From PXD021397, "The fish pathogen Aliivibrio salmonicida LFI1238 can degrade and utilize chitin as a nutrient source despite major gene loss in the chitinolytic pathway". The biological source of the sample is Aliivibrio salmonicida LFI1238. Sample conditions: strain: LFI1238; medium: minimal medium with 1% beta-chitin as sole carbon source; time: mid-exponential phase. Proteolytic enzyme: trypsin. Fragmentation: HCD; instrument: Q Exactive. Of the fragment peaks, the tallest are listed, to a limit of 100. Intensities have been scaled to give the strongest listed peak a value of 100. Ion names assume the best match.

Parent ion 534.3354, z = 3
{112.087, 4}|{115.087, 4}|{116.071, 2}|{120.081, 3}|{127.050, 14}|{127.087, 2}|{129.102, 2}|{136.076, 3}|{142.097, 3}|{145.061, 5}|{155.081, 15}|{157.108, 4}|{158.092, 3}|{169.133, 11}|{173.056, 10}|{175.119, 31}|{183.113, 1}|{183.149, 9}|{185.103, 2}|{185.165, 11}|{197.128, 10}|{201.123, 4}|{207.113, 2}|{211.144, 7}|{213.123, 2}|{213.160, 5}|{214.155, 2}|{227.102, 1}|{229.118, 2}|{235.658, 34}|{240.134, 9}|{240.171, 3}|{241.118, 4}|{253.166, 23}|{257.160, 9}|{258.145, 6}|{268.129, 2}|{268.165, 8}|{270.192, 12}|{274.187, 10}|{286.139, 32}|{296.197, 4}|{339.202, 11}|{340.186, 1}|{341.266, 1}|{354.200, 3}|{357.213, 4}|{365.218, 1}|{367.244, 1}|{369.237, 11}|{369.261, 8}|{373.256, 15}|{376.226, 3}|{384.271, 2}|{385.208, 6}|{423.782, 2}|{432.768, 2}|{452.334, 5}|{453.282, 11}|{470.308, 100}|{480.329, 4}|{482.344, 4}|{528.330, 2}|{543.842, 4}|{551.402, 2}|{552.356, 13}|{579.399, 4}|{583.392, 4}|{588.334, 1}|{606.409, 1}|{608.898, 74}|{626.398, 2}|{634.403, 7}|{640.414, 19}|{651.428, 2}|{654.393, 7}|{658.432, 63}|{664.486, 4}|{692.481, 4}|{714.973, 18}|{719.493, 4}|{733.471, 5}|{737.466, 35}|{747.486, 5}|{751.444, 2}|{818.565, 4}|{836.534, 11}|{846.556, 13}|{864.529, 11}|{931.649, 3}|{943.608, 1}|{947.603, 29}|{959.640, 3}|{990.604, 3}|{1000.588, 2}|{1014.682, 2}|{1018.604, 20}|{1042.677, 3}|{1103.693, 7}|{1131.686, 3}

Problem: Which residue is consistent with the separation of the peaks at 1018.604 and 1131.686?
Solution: They sit 113.082 apart, and that matches leucine or isoleucine (L/I) (residue mass 113.084).

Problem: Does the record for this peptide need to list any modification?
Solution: None.

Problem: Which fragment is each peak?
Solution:
imm R-NH3 112.087
int PG-CO 127.087
a2 145.061
int PG 155.081
y1-H2O 157.108
y1-NH3 158.092
int PV-CO 169.133
b2 173.056
y1 175.119
int PL-CO 183.149
int LV-CO 185.165
int PV 197.128
int DL-CO 201.123
int PL 211.144
int LV 213.160
int DL 229.118
y4^2+ 235.658
y2-NH3 257.160
a3 258.145
b3-H2O 268.129
int LPG 268.165
int IR 270.192
y2 274.187
b3 286.139
int PVV 296.197
a4 357.213
int PLPG 365.218
int IRP 367.244
y7^2+ 369.237
int VIR 369.261
y3 373.256
b7^2+ 376.226
b4 385.208
b8^2+ 432.768
y4-NH3 453.282
y4 470.308
int IRPL 480.329
int LVIR 482.344
prec-H2O^3+ 528.330
y10-NH3^2+ 543.842
y10^2+ 552.356
y5 583.392
y11^2+ 608.898
a6 626.398
y6 640.414
b6 654.393
y12^2+ 658.432
y13^2+ 714.973
y7 737.466
b7 751.444
a8 836.534
b8 864.529
y9 947.603
a10 990.604
b10-H2O 1000.588
b10 1018.604
a11 1103.693
b11 1131.686

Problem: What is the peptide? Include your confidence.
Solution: GDLVIRPLPGLPVVR
ID confidence: 99%
Also possible: none in contention

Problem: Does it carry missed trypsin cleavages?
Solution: Zero missed sites.

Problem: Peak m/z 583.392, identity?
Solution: At m/z 583.392 the ion is y5, which denotes the last 5 residues (LPVVR), charge 1+.

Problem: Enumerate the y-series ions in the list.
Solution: y1, y2, y3, y4, y5, y6, y7, y9, y10, y11, y12 and y13.